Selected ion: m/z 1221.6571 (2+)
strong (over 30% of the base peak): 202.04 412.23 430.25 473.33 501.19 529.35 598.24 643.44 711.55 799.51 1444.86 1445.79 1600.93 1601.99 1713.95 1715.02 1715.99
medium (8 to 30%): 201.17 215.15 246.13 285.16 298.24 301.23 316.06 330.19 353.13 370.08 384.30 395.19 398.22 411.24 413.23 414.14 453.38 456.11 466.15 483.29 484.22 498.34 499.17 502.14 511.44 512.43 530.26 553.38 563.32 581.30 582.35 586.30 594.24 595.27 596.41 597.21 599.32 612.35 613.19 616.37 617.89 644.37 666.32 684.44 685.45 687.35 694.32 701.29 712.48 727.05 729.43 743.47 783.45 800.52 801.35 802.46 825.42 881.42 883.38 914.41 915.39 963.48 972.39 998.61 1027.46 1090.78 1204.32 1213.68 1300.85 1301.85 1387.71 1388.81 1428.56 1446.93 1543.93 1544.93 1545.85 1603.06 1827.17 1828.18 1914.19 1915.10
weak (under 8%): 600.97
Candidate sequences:
* EVSNVSIIGVGSSGELDGVGLNIVK	0.99
Monoisotopic mass: 2441.3013 Da
Error: -0.7 ppm
Matched intensity: 54%
Bonds covered: 16 of 24
Source protein: Probable pectate lyase C (Ccel_2243, B8I4T1)
Residues: 99-123
Organism: Ruminiclostridium cellulolyticum
Neutral mass: 2441.300 Da
Residues whose order the peaks leave open: E1-S3, G14-D17, G18-V19, N22-I23, V24-K25
Peak labels: {"201.17": "a2", "246.13": "y2", "298.24": "b3-H2O", "316.06": "b3", "412.23": "b4-H2O", "430.25": "b4", "473.33": "y4", "501.19": "a5", "529.35": "b5", "530.26": "b5 iso1", "586.30": "y5", "598.24": "b6-H2O", "616.37": "b6", "643.44": "y6", "644.37": "y6 iso1", "729.43": "b7", "799.51": "y8", "800.52": "y8 iso1", "825.42": "b8-NH3", "881.42": "b9-H2O", "914.41": "y9 or y19 2+", "998.61": "b10", "1213.68": "y12", "1300.85": "y13", "1387.71": "y14", "1388.81": "y14 iso1", "1444.86": "y15", "1445.79": "y15 iso1", "1543.93": "y16", "1600.93": "y17", "1601.99": "y17 iso1", "1713.95": "y18", "1827.17": "y19", "1828.18": "y19 iso1", "1914.19": "y20", "1915.10": "y20 iso1"}

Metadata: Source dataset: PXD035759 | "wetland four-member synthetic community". Cell pellets lysed in SDS/DTT buffer at 60 °C, TCA/acetone precipitation, filter-aided sample preparation with Trypsin/LysC digestion; 2D-LC-MS/MS, label-free, on an Orbitrap instrument. The sample: organism: Ruminiclostridium cellulolyticum + Desulfovibrio vulgaris + Methanospirillum hungatei + Methanosaeta concilii; strain: H10 + Hildenborough + JF-1 + GP6; material: cells (quad-culture cell pellet); medium: modified VM medium with 10 g/L cellulose. The proteins were cleaved with trypsin. Instrument: LTQ Orbitrap Elite (fragmentation by HCD). The fragment scans are low resolution (about ±0.5 m/z).